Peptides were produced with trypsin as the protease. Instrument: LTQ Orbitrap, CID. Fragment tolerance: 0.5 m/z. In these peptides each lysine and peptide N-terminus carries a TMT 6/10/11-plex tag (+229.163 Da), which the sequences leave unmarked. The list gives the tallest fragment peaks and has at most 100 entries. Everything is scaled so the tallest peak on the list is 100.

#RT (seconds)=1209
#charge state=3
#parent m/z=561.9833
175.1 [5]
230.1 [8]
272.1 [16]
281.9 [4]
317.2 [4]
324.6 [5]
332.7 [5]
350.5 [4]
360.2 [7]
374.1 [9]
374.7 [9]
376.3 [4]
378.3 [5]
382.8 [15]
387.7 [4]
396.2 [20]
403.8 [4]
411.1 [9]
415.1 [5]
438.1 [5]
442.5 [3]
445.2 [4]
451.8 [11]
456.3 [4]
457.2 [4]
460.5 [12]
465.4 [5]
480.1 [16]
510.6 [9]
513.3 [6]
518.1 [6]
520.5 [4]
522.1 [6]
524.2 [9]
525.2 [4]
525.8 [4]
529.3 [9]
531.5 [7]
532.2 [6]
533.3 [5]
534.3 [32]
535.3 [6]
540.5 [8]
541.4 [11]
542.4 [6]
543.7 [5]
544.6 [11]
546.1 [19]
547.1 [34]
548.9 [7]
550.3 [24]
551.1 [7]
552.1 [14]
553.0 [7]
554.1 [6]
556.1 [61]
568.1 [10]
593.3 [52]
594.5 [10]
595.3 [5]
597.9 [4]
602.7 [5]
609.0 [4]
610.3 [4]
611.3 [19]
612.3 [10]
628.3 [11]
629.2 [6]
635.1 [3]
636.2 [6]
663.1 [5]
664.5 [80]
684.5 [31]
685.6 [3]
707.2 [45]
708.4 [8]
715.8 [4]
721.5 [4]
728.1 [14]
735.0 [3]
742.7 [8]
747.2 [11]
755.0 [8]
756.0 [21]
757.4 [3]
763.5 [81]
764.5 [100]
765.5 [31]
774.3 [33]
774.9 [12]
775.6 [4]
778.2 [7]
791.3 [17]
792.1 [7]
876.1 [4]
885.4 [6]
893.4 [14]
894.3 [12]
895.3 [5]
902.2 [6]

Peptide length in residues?
The peptide is 12 residues long.

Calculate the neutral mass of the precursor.
Subtract 1.00728 from the m/z and multiply the result by 3: 1682.928 Da.

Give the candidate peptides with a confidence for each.
SYIATQYSLRPR (99%)

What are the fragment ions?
[(556.1, "precursor-H2O+++"), (593.3, "b3"), (707.2, "b10++"), (684.5, "y11++"), (396.2, "y6++"), (546.1, "y9++"), (611.3, "y5-NH3"), (791.3, "y6"), (272.1, "y2"), (480.1, "b2"), (893.4, "b6"), (460.5, "y7++"), (628.3, "y5"), (541.4, "y4"), (612.3, "y5-NH3 M+1"), (510.6, "y8++"), (524.2, "y4-NH3"), (411.1, "y3-NH3"), (792.1, "y6 M+1"), (175.1, "y1"), (602.7, "y10++"), (610.3, "y5-H2O"), (317.2, "b1"), (525.2, "y4-NH3 M+1")]

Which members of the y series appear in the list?
y1, y2, y4, y5, y6, y7, y8, y9, y10 and y11.

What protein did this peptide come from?
Delta(14)-sterol reductase LBR (LBR, Q14739), residues 160 to 171.

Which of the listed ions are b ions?
b1, b2, b3, b6 and b10.